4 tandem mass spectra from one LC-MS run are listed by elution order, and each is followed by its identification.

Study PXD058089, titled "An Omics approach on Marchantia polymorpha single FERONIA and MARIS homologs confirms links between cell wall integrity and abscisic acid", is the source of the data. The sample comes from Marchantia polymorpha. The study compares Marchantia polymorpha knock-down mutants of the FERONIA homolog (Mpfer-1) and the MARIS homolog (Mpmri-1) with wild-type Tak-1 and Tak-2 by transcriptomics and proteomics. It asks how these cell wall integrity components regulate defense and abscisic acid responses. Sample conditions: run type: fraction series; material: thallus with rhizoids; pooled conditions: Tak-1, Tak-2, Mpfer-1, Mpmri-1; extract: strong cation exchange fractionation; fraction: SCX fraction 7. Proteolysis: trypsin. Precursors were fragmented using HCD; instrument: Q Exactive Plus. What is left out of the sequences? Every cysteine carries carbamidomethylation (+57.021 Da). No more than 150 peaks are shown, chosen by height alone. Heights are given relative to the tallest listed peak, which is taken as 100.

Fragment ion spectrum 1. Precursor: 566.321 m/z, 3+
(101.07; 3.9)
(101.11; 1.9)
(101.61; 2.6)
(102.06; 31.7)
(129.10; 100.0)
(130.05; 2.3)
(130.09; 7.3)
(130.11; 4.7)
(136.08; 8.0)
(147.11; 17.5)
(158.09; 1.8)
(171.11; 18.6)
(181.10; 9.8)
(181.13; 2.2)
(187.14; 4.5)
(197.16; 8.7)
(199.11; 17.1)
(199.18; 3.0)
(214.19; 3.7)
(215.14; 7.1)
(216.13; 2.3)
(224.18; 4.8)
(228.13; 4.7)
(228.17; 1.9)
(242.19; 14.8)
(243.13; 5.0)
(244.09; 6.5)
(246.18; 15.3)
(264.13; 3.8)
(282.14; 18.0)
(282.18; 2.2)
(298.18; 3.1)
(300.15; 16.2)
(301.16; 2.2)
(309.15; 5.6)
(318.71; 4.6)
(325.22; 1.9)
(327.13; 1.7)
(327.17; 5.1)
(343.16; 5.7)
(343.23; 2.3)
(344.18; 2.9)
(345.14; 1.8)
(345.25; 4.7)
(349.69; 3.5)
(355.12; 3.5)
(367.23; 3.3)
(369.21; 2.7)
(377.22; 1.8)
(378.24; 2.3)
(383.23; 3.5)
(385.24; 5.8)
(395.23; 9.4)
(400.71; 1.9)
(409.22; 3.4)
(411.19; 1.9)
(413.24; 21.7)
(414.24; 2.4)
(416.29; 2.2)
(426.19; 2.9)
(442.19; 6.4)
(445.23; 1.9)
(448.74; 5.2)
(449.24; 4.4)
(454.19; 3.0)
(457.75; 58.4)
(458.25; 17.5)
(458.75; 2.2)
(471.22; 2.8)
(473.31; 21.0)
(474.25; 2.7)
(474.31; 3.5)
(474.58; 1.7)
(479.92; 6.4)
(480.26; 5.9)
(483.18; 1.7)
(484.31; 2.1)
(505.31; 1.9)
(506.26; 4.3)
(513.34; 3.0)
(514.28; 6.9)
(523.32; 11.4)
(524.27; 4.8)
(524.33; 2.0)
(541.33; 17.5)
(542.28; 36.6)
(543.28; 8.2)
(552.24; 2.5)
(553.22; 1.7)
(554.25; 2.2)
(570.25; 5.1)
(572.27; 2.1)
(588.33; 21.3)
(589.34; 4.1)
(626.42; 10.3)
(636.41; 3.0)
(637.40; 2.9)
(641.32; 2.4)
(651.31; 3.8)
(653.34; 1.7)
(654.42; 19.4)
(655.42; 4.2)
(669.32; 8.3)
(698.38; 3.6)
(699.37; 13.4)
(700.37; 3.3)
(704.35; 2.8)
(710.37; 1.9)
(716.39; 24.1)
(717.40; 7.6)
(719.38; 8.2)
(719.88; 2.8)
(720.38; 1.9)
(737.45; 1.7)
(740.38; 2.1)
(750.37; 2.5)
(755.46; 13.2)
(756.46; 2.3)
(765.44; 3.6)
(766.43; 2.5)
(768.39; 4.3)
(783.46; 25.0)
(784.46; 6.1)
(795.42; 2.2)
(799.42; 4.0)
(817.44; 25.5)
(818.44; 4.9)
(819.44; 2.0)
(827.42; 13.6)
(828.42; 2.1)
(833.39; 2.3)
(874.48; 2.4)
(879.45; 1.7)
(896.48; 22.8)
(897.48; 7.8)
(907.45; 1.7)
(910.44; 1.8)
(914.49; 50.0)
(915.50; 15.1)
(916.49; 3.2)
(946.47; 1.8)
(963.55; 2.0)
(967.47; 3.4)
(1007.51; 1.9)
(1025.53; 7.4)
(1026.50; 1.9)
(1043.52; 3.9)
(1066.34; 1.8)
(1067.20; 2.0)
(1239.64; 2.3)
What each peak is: 101.07 Q immonium, 101.11 a1, 102.06 E immonium, 129.10 y1-H2O, 130.09 y1-NH3, 130.11 y1-H2O isotope, 147.11 y1, 171.11 int(AV), 181.10 int(PT-H2O), 187.14 int(TL-CO), 199.11 int(PT), 214.19 a2, 215.14 int(TL), 224.18 b2-H2O, 228.13 int(GAV), 228.17 y2-H2O, 242.19 b2, 243.13 int(LE), 244.09 int(QD), 246.18 y2, 282.14 int(PTT-H2O), 300.15 int(PTT), 301.16 int(PTT) isotope, 309.15 int(PTQ-H2O), 318.71 b6-H2O++, 327.13 int(TQD-H2O), 327.17 int(PTQ), 343.16 int(DGAV), 344.18 int(TLE), 345.14 int(TQD), 345.25 y3, 349.69 y7-H2O++, 383.23 b7-H2O++, 400.71 y8-NH3++, 409.22 y8++, 413.24 int(IPTT), 416.29 y4, 445.23 int(TTLE), 448.74 y9-H2O++, 449.24 y9-NH3++, 457.75 y9++, 458.25 y9++ isotope, 458.75 y9++ 2nd isotope, 473.31 y5, 474.31 y5 isotope, 513.34 a5, 523.32 b5-H2O, 524.33 b5-H2O isotope, 541.33 b5, 542.28 int(PTTLE), 543.28 int(PTTLE) isotope, 570.25 int(PTQDGA), 588.33 y6, 589.34 y6 isotope, 626.42 a6, 636.41 b6-H2O, 637.40 b6-NH3, 654.42 b6, 655.42 b6 isotope, 698.38 y7-H2O, 699.37 y7-NH3, 700.37 y7-NH3 isotope, 716.39 y7, 717.40 y7 isotope, 719.38 y14-H2O++, 719.88 y14-H2O++ isotope, 720.38 y14-H2O++ 2nd isotope, 755.46 a7, 756.46 a7 isotope, 765.44 b7-H2O, 766.43 b7-NH3, 783.46 b7, 784.46 b7 isotope, 799.42 y8-H2O, 817.44 y8, 818.44 y8 isotope, 819.44 y8 2nd isotope, 896.48 y9-H2O, 897.48 y9-H2O isotope, 914.49 y9, 915.50 y9 isotope, 963.55 b9-H2O, 1025.53 y10-H2O, 1026.50 y10-NH3
Assignment: KIPTTLEPTQDGAVVK - confident
Calculated mass: 1695.9407 Da | Explained intensity: 81% | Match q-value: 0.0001 | Neutral mass: 1695.941 Da | Residues the ladder does not order: K1-I2, P3-T5

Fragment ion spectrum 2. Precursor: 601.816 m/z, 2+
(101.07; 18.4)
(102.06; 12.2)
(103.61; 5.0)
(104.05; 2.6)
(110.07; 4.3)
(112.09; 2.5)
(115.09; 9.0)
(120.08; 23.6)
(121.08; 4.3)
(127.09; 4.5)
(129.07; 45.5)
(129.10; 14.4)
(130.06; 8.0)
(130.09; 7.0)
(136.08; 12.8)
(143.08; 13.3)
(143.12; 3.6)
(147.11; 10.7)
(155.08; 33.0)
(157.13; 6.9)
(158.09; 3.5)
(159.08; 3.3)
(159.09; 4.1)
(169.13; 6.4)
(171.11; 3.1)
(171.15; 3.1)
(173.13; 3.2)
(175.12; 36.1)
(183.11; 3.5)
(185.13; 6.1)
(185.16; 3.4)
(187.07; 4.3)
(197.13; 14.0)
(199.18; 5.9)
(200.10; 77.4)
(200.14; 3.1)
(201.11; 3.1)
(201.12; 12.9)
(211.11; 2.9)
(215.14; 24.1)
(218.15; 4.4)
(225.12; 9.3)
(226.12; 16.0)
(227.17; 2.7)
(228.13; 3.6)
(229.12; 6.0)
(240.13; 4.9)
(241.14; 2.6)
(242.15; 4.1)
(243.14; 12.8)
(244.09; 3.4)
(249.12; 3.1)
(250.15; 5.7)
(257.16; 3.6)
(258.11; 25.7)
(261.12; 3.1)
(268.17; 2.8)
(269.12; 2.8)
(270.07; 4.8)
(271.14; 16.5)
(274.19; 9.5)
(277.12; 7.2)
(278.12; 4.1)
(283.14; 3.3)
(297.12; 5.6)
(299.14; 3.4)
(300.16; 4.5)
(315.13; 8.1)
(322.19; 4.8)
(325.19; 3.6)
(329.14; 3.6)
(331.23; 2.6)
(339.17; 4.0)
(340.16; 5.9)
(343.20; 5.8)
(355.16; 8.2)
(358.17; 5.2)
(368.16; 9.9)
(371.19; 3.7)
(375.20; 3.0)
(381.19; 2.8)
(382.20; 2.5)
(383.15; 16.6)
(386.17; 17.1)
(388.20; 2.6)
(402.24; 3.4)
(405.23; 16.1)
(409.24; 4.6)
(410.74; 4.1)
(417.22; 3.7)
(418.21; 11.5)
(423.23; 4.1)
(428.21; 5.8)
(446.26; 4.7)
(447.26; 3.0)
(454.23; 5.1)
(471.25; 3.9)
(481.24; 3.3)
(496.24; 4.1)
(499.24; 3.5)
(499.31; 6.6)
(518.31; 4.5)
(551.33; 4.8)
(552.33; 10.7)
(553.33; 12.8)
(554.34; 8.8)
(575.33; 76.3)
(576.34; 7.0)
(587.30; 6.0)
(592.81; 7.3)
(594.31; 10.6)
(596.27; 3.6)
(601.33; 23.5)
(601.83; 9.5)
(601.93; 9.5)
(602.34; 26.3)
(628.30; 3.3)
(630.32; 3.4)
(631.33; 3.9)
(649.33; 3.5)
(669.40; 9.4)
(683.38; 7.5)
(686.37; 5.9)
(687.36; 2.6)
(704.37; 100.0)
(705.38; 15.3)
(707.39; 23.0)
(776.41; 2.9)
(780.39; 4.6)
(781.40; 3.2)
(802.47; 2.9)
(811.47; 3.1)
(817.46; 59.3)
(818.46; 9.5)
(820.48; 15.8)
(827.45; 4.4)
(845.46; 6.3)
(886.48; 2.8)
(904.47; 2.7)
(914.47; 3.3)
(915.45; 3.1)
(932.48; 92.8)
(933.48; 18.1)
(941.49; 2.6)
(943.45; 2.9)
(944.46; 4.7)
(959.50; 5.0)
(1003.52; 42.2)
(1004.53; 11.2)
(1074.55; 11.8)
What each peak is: 101.07 a2, 102.06 E immonium, 104.05 M immonium, 112.09 R-NH3 immonium, 115.09 int(AA-CO), 129.07 b2, 143.08 int(AA), 143.12 int(GL-CO), 158.09 y1-NH3, 159.08 int(AD-CO), 171.11 int(GL), 175.12 y1, 187.07 int(AD), 200.10 b3, 201.11 b3 isotope, 201.12 int(DI-CO), 229.12 int(DI), 243.14 a4, 257.16 y2-NH3, 258.11 int(AAD), 271.14 b4, 274.19 y2, 300.16 int(ADI), 329.14 int(AAAD), 358.17 a5, 368.16 b5-H2O, 371.19 int(AADI), 386.17 b5, 388.20 y3-NH3, 405.23 y3, 409.24 y7++, 481.24 b6-H2O, 518.31 y4, 575.33 y5, 576.34 y5 isotope, 592.81 parent-H2O++, 628.30 b7, 686.37 y6-H2O, 704.37 y6, 705.38 y6 isotope, 780.39 b9-H2O, 781.40 b9-H2O isotope, 817.46 y7, 818.46 y7 isotope, 914.47 y8-H2O, 915.45 y8-NH3, 932.48 y8, 933.48 y8 isotope, 1003.52 y9, 1004.53 y9 isotope, 1074.55 y10
Assignment: GAAADIEGLMVR - confident
Calculated mass: 1201.6125 Da | Explained intensity: 56% | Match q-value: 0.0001 | Neutral mass: 1201.617 Da | Residues the ladder does not order: G1-A2

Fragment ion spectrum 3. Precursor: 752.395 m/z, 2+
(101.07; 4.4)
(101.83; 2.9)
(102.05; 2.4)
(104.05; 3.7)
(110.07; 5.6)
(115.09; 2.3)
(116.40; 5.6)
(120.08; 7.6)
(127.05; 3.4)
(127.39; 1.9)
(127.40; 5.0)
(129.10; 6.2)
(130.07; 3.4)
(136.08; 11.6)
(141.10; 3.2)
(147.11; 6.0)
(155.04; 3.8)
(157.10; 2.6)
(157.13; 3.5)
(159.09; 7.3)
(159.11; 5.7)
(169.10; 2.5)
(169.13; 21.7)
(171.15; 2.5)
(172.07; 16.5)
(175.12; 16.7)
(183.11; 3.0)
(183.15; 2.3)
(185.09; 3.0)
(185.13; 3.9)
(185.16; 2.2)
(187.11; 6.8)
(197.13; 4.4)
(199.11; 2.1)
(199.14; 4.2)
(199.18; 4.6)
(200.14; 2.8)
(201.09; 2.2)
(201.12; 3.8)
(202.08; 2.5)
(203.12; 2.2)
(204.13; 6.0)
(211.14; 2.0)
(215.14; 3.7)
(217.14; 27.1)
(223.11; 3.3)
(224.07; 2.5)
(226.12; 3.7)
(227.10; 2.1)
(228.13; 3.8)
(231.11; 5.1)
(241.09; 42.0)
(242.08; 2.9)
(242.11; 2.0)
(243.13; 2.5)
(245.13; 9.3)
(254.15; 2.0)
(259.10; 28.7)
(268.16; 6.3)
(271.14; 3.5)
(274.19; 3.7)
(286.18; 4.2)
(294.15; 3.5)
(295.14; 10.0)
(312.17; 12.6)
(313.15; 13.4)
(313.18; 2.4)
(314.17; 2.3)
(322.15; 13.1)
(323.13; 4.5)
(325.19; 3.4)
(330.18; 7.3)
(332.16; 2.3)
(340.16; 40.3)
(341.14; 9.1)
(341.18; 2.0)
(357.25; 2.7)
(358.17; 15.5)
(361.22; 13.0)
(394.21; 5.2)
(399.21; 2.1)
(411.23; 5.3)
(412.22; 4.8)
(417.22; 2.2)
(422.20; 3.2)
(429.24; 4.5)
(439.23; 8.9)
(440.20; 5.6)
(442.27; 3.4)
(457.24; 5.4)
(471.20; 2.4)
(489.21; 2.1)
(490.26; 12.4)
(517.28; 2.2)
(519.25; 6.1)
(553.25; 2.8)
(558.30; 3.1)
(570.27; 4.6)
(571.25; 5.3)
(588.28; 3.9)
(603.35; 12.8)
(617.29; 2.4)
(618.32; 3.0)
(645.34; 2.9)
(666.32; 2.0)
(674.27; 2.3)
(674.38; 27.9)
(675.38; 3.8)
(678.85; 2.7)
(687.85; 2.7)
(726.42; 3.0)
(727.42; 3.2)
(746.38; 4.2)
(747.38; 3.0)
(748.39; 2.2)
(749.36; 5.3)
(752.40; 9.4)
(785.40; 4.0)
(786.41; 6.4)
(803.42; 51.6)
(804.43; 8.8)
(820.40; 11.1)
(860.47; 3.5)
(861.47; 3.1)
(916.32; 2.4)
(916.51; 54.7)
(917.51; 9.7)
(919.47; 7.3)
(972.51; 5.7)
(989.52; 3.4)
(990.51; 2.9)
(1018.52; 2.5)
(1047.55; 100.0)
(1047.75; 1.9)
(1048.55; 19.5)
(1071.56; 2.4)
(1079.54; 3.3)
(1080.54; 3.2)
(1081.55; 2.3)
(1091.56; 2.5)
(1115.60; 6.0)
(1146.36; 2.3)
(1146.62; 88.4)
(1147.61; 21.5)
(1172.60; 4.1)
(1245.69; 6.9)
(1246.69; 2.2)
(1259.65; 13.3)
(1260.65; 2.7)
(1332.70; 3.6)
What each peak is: 102.05 E immonium, 104.05 M immonium, 155.04 b2-NH3, 157.13 int(AL-CO), 159.11 int(SV-CO), 169.10 int(SV-H2O), 171.15 int(VV-CO), 172.07 b2, 175.12 y1, 185.13 int(AL), 187.11 int(SV), 199.14 int(VV), 201.09 int(EA), 202.08 int(NS), 203.12 int(VM-CO), 215.14 int(IE-CO), 217.14 int(MI-CO), 231.11 int(VM), 241.09 b3-H2O, 242.08 b3-NH3, 243.13 int(IE), 245.13 int(MI), 259.10 b3, 268.16 int(SVV-H2O), 274.19 y2, 286.18 int(SVV), 314.17 int(IEA), 330.18 a4, 340.16 b4-H2O, 341.14 b4-NH3, 358.17 b4, 361.22 y3, 417.22 int(SVVM), 429.24 a5, 439.23 b5-H2O, 457.24 b5, 490.26 y4, 570.27 b6-H2O, 571.25 b6-NH3, 588.28 b6, 603.35 y5, 674.38 y6, 675.38 y6 isotope, 803.42 y7, 804.43 y7 isotope, 916.51 y8, 917.51 y8 isotope, 1047.55 y9, 1048.55 y9 isotope, 1146.62 y10, 1147.61 y10 isotope, 1245.69 y11, 1246.69 y11 isotope
Assignment: GNSVVMIEALESVR - confident
Calculated mass: 1502.7763 Da | Explained intensity: 64% | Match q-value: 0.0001 | Taxon: Marchantia polymorpha | Neutral mass: 1502.775 Da | Residues the ladder does not order: G1-N2

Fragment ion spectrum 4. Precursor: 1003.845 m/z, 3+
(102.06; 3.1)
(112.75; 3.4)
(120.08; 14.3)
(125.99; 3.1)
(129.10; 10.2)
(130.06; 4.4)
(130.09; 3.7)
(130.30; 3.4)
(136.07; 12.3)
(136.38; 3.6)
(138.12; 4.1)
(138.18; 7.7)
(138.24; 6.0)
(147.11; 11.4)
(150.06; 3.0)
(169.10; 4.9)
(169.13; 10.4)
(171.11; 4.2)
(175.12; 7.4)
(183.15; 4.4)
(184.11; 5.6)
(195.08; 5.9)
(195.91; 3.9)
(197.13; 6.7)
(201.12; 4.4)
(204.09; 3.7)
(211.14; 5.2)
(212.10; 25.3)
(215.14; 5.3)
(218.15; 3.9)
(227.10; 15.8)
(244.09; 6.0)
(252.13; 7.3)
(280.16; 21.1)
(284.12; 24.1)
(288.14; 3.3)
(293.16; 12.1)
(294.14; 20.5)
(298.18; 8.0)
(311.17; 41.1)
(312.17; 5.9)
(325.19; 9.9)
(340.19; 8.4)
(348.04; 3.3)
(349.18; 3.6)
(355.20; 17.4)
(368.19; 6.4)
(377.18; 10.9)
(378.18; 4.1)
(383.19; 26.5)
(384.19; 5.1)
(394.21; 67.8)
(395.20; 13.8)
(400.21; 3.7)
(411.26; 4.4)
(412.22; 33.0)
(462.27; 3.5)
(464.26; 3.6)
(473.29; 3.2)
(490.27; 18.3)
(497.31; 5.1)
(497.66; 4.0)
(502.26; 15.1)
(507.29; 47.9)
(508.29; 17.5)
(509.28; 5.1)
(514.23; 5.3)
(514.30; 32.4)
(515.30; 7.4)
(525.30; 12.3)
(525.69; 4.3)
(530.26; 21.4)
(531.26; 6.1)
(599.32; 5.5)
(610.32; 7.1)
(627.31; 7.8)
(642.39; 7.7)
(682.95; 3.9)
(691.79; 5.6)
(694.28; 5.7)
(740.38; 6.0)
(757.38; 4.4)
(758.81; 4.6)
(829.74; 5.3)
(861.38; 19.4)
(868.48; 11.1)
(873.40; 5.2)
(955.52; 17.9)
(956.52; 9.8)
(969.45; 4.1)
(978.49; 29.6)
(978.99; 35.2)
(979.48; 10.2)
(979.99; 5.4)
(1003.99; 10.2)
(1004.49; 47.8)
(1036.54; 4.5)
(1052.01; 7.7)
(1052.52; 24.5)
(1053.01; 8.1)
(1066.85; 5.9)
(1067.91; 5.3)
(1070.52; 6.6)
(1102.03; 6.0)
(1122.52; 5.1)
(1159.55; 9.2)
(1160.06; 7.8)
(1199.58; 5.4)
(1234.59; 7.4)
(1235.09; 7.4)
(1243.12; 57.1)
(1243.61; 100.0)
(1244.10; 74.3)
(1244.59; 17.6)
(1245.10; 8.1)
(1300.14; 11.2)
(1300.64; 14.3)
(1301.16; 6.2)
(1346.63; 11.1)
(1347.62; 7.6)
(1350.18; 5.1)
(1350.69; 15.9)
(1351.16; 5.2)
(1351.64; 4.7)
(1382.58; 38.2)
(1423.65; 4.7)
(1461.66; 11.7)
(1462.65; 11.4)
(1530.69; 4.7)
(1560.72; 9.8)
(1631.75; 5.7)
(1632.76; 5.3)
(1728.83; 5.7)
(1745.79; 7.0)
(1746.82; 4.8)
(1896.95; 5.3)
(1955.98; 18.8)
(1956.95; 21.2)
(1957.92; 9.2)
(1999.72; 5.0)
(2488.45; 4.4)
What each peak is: 102.06 E immonium, 120.08 F immonium, 129.10 y1-H2O, 130.09 y1-NH3, 147.11 y1, 169.10 int(PA), 169.13 int(PV-CO), 171.11 int(AV), 183.15 int(LP-CO), 184.11 a2, 195.08 b2-NH3, 197.13 int(PV), 201.12 y2-NH3, 211.14 int(LP), 212.10 b2, 215.14 int(TL), 218.15 y2, 227.10 int(PE), 280.16 int(PVT-H2O), 284.12 int(PAD), 293.16 b3-H2O, 294.14 b3-NH3, 298.18 int(PVT), 311.17 b3, 312.17 b3 isotope, 325.19 int(PLN), 355.20 int(PEK), 368.19 int(PQAA), 383.19 int(PADV), 384.19 int(PADV) isotope, 394.21 b4-H2O, 400.21 y4-NH3, 411.26 int(PVTL), 412.22 b4, 497.31 a5, 507.29 b5-H2O, 508.29 b5-H2O isotope, 514.30 y5, 515.30 y5 isotope, 525.30 b5, 530.26 int(PADVF), 531.26 int(PADVF) isotope, 610.32 int(PLNAVD), 627.31 int(PADVFP), 642.39 y6, 868.48 y8, 955.52 y9, 956.52 y9 isotope, 978.49 y18++, 978.99 y18++ isotope, 1036.54 b10-H2O, 1052.01 y19++, 1052.52 y10-H2O, 1199.58 y11, 1234.59 y23-NH3++, 1235.09 y23-NH3++ isotope, 1243.12 y23++, 1243.61 y23++ isotope, 1244.10 y23++ 2nd isotope, 1346.63 y12, 1350.18 y25++, 1461.66 y13, 1462.65 y13 isotope, 1955.98 y18
Assignment: NPVTLPADVFPLNAVDFEDSPEKPQAAK - confident
Calculated mass: 3008.5131 Da | Explained intensity: 64% | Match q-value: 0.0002 | Taxon: Marchantia polymorpha | Neutral mass: 3008.513 Da | Residues the ladder does not order: N1-P2, P6-V9, P11-V15, E18-D19, P21-E22, P24-A26